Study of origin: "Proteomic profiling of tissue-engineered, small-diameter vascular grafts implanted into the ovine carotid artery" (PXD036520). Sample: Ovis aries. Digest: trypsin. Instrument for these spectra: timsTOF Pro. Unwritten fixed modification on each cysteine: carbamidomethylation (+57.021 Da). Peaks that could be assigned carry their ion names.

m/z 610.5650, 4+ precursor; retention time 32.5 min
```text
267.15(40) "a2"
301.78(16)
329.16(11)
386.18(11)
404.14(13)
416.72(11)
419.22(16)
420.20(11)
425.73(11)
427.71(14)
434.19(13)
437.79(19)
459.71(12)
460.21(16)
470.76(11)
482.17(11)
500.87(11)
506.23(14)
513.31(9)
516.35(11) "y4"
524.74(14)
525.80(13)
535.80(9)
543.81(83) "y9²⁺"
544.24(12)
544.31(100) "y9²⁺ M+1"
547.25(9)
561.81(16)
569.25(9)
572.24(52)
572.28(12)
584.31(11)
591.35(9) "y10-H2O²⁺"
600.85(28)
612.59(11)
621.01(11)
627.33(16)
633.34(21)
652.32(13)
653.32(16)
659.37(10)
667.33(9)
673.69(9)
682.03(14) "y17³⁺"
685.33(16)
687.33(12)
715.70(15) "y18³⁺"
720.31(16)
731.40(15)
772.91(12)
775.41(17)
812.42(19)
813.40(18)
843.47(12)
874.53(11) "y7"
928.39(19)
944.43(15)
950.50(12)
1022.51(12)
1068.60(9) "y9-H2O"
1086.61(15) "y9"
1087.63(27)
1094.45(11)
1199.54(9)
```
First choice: FFTFHADICTLPDTEKQIKK, probability 0.90
PTMs: only the fixed ones | Monoisotopic mass: 2438.2304 Da | Precursor mass error: +0.2 ppm | Explained intensity: 28% | Cleavages seen: 5 of 19 | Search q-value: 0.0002 | Precursor neutral mass: 2438.231 Da | Residues whose order the peaks leave open: F4-L11, P12-D13, T14-K16, Q17-K20